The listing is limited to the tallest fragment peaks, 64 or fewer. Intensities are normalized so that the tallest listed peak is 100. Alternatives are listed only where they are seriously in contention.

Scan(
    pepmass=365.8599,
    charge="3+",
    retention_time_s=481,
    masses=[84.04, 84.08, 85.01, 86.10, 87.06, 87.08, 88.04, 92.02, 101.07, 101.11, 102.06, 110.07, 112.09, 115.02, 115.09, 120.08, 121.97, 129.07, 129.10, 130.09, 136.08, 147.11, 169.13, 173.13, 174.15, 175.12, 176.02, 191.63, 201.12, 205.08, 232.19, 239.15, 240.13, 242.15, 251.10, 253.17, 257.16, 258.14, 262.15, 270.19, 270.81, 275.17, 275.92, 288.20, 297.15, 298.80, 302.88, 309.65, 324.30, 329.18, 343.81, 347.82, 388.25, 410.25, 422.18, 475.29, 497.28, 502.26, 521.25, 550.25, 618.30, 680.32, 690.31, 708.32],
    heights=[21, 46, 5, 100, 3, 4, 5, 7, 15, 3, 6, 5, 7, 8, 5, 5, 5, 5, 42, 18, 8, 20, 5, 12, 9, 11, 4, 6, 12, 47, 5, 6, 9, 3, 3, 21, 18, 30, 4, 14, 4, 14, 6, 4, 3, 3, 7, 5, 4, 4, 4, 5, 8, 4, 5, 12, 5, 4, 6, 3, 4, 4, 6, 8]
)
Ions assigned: 147.11: y1 +K; 275.17: y2 +Q; 388.25: y3 +L; 242.15: b2 +(+26)-KS; 297.15: b5^2+ +YTS; 708.32: b6 +D; 129.10: y1-18; 130.09: y1-17; 257.16: y2-18; 258.14: y2-17; 690.31: b6-18; 680.32: a6; 84.04: imm Q-17; 84.08: imm K-17; 86.10: imm L/I; 88.04: imm D; 101.07: imm Q; 101.11: imm K; 136.08: imm Y
Best match: (+26)-KSYTSDLQK
Conf.: 55%
Next best: none close

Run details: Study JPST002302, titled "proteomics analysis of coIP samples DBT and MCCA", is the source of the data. Material from Mus musculus was analysed. Experimental condition: genotype: wild type; treatment: IgG control pull-down. Proteins were subjected to digestion with trypsin. Instrument: Q Exactive (fragmentation by HCD).